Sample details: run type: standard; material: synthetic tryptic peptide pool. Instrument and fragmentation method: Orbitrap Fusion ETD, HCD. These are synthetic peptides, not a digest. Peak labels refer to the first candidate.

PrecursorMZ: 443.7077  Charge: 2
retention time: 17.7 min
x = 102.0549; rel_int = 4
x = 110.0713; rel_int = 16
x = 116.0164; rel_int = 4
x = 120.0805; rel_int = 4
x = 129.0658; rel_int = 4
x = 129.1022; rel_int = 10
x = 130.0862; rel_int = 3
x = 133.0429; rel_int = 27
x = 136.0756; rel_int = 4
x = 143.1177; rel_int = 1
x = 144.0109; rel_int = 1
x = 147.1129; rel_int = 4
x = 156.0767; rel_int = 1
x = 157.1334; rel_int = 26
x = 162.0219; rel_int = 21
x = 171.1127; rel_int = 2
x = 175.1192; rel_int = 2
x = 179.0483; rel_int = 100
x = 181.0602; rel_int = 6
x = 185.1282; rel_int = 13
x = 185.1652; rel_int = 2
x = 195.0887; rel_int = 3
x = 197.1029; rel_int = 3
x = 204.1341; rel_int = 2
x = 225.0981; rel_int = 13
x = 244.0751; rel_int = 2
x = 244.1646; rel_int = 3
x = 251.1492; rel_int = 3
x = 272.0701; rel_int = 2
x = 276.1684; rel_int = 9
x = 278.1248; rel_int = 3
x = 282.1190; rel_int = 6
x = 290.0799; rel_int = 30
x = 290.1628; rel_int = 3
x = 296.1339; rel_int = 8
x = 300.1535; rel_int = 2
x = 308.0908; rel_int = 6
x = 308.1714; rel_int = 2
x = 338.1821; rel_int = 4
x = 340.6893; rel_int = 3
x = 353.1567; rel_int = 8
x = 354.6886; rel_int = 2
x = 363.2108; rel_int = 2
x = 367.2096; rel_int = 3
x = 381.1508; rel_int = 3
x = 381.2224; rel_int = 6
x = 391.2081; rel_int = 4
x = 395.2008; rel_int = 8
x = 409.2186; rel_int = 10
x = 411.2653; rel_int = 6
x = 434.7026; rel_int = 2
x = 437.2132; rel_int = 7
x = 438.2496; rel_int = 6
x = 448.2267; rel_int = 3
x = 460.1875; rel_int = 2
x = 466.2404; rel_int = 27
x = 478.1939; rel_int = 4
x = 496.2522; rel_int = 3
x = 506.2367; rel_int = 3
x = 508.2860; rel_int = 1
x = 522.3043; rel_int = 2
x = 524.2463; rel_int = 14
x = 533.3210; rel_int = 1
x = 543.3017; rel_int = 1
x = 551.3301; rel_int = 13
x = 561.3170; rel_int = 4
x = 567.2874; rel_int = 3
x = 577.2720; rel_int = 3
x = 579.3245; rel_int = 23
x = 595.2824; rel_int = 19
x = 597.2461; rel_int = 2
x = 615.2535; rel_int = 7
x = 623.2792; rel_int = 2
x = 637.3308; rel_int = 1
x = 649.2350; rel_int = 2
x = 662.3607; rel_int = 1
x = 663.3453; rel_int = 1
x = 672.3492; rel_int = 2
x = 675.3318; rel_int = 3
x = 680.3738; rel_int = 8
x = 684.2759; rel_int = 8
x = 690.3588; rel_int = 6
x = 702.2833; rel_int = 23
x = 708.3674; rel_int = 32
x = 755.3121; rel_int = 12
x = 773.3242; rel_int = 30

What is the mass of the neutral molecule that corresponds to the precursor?
885.401 Da, from (m/z − 1.00728) × 2.

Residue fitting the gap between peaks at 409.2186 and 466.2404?
Spacing 57.0218 -> glycine (G), residue mass 57.0215.

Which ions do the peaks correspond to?
179.0483 is y1 | 708.3674 is b7 | 773.3242 is y7 | 290.0799 is y2-18 | 466.2404 is b5 | 133.0429 is C(cam) immonium | 157.1334 is a2 | 579.3245 is b6 | 702.2833 is y6 | 110.0713 is H immonium | 225.0981 is int SH | 185.1282 is b2 | 551.3301 is a6 | 755.3121 is y7-18 | 409.2186 is b4 | 296.1339 is int ASH | 395.2008 is int SHGL | 680.3738 is a7 | 684.2759 is y6-18 | 353.1567 is int ASHG | 437.2132 is int HGLE | 615.2535 is y5 | 282.1190 is int SHG | 690.3588 is b7-18 | 381.2224 is a4 | 308.0908 is y2 | 438.2496 is a5 | 102.0549 is E immonium | 391.2081 is b4-18 | 478.1939 is y4 | 561.3170 is b6-18 | 195.0887 is int HG | 448.2267 is b5-18 | 244.1646 is a3 | 197.1029 is int SH-28 | 278.1248 is int ASH-18 | 290.1628 is b6^2 | 354.6886 is b7^2 | 308.1714 is int HGL | 434.7026 is precursor-18^2 | 300.1535 is int GLE | 171.1127 is int GL | 460.1875 is y4-18 | 597.2461 is y5-18 | 143.1177 is int GL-28

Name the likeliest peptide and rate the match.
LASHGLEC[+57.0215]
Probability: 99%

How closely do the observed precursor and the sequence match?
Using the theoretical m/z of 443.7080, one obtains an error of -0.7 ppm.

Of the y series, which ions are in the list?
y1, y2, y4, y5, y6 and y7.

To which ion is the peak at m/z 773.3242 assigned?
The ion at m/z 773.3242 is y7, corresponding to the last 7 residues (ASHGLEC), charge 1+.

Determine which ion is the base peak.
m/z 179.0483 is y1: the last residue (C), charge 1+.